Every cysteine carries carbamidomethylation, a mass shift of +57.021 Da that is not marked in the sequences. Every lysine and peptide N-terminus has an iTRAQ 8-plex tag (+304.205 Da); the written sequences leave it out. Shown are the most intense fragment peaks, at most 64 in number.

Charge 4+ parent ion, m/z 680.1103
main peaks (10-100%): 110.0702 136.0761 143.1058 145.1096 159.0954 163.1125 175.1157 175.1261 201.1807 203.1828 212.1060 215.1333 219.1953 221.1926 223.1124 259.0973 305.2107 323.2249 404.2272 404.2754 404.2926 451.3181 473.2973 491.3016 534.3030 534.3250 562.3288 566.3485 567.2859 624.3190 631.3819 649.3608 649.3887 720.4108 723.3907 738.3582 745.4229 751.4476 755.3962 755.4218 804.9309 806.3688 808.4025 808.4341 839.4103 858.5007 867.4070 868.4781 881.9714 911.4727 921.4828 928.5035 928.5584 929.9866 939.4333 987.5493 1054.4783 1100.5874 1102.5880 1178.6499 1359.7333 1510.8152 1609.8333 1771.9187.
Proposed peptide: VSASPLSYVTTEHICGRPLGLR
Probability correct: 90%
Chemical formula: C112[13C]7H197N34[15N]O35S
Calculated mass: 2716.4637 Da
Error: -19.0 ppm
Matched intensity: 29%
Cleavages seen: 10 of 21
Neutral mass: 2716.412 Da
Order not shown by the fragments: A3-S4, P5-L6, T10-E12, H13-I14, C15-L21
Marked peaks: y1 at 175.1157 | y8 at 928.5035 | y10 at 1178.6499 | y13++ at 755.3962 | y14++ at 804.9309 | y15 at 1771.9187 | y16++ at 929.9866 | b1 at 404.2754 | b2 at 491.3016 | b4 at 649.3887 | y7-NH3 at 751.4476 | y8-NH3 at 911.4727 | y16-NH3++ at 921.4828 | b2-H2O at 473.2973 | b4-H2O at 631.3819 | b7-H2O at 928.5584 | imm. H at 110.0702 | imm. Y at 136.0761 | intact tag at 305.2107

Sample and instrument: The sample was prepared from Arachis hypogaea. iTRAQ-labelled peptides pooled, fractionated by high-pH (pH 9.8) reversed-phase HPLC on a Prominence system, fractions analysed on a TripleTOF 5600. For digestion, trypsin was used. MS instrument: TripleTOF 5600.